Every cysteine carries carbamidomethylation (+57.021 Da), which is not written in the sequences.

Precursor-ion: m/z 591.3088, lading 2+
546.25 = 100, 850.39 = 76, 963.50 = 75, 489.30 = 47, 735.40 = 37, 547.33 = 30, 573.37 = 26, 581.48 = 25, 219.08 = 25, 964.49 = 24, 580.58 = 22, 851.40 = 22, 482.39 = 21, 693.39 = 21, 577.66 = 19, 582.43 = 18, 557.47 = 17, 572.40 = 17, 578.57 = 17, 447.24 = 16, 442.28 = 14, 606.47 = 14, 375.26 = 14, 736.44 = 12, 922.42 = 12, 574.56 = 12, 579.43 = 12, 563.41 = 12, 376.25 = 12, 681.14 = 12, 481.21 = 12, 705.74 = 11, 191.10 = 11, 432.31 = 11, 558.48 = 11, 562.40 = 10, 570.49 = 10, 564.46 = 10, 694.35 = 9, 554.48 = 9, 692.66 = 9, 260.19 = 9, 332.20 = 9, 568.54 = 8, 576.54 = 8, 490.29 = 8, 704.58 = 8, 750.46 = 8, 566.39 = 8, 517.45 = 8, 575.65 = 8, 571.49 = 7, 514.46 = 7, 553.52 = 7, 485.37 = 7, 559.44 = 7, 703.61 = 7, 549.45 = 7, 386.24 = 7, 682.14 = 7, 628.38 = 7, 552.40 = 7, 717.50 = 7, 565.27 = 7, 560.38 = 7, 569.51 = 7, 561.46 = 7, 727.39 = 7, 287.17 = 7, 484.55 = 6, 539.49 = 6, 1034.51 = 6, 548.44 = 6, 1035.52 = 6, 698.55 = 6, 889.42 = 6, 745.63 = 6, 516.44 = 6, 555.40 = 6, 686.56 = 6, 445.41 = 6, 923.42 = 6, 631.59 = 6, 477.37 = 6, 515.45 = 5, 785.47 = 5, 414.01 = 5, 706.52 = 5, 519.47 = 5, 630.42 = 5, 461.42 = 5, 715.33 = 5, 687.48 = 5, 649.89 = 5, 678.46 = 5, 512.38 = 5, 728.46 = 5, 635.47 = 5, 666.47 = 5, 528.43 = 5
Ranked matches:
#1 FAIDFVGGDLK	99%
PTMs: none | Molecular formula: C56H84N12O16 | Mass error: -8.3 ppm | Matched intensity: 38% | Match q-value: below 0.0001 | Observed mass: 1180.603 Da
Assignments: a2 at 191.10, b2 at 219.08, y2 at 260.19, b3 at 332.20, y3 at 375.26, y4 at 432.31, b4 at 447.24, y9^2+ at 482.39, y5 at 489.30, y5 isotope at 490.29, b6 at 693.39, b6 isotope at 694.35, y7 at 735.40, y7 isotope at 736.44, b7 at 750.46, y8 at 850.39, y8 isotope at 851.40, b9 at 922.42, b9 isotope at 923.42, y9 at 963.50, y9 isotope at 964.49, y10 at 1034.51, b10 at 1035.52

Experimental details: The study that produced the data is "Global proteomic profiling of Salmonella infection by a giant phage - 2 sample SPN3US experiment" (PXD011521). Digestion protease: trypsin. Analysis was carried out on LTQ Orbitrap Velos. The fragment scans are low resolution (about ±0.5 m/z).